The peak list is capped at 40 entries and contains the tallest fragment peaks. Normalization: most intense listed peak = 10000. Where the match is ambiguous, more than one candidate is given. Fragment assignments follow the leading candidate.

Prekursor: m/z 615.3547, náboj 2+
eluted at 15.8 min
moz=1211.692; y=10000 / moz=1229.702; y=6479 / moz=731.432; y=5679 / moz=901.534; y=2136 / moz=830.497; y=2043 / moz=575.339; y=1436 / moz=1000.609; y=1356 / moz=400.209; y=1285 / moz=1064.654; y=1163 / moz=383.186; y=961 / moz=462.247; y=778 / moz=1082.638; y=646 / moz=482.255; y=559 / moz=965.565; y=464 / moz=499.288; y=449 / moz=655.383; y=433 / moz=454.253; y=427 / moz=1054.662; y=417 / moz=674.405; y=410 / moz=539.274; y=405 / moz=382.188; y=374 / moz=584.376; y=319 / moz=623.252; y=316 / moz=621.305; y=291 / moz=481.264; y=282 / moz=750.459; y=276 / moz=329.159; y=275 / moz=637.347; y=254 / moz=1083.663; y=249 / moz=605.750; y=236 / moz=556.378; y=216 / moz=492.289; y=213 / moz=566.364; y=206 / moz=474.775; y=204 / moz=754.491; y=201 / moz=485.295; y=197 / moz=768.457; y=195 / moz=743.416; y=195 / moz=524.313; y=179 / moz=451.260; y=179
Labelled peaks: 462.247: y4, 575.339: y5, 674.405: y6, 731.432: y7, 830.497: y8, 901.534: y9, 1000.609: y10, 499.288: b5, 655.383: b7, 768.457: b8, 492.289: b10++, 1082.638: b11, 383.186: b4-NH3, 482.255: b5-NH3, 539.274: b6-NH3, 750.459: b8-H2O, 965.565: b10-H2O, 1064.654: b11-H2O, 1054.662: a11, 1229.702: prec
Sequences that fit:
1. QTVAVGVIKSVE, 99%
Mods: none
Formula: C54H96N14O18
Calculated mass: 1228.7027 Da
Precursor mass error: -6.4 ppm
Matched intensity: 63%
Backbone bonds with an ion: 9 of 11
Protein match: Elongation factor 1-alpha (eef-1A.1, P53013)
Protein positions: 431-442
Observed mass: 1228.695 Da
Specificity: one end was not made by the enzyme

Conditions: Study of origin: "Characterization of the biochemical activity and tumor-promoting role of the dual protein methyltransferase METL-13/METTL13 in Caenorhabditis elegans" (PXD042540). Sample organism: Caenorhabditis elegans. The study tests whether the C. elegans METTL13 ortholog METL-13 methylates elongation factor EEF-1A at the N-terminal G2 and at K55, as the human enzyme does. EEF-1A was enriched from wild-type and metl-13(tm6870) mutant worm extracts, and its methylation was measured by LC-MS/MS. Mixed-stage worm extracts; EEF-1A enriched on strong cation exchange spin columns, gel band (~50 kDa) excised, in-gel chymotrypsin or Glu-C digestion, C18 desalting; nanoLC-MS/MS on Q Exactive or timsTOF Pro. The proteins underwent Glu-C digestion.